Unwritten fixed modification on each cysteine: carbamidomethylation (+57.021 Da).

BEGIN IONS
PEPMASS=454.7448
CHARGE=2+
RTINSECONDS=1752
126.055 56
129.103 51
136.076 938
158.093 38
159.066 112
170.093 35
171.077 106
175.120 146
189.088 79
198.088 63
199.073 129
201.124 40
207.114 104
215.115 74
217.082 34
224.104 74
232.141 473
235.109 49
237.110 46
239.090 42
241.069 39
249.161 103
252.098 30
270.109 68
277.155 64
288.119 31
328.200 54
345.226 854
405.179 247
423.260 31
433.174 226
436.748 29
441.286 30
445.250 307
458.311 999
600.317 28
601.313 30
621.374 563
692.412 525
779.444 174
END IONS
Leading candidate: Q[Deamidated]SAYLLGR [confident, 99%]
Calculated monoisotopic mass: 907.4763 Da; Mass error: -1.4 ppm; Cleavages seen: 7 of 7; Protein: Smad nuclear-interacting protein 1 (SNIP1, Q8TAD8); Species: Homo sapiens; Observed mass: 907.475 Da; Order taken from the database: none
Peak annotations:
- 136.076: imm. Y
- 158.093: y_1-NH3
- 175.120: y_1
- 189.088: a_2
- 199.073: b_2-H2O
- 207.114: internal AY-CO
- 215.115: y_2-NH3
- 217.082: b_2
- 232.141: y_2
- 235.109: internal AY
- 249.161: internal YL-CO
- 270.109: b_3-H2O
- 277.155: internal YL
- 288.119: b_3
- 328.200: y_3-NH3
- 345.226: y_3
- 433.174: b_4-H2O
- 441.286: y_4-NH3
- 458.311: y_4
- 621.374: y_5
- 692.412: y_6
- 779.444: y_7

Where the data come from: organism=Homo sapiens. Digestion of the proteins employed trypsin. The method of fragmentation was HCD.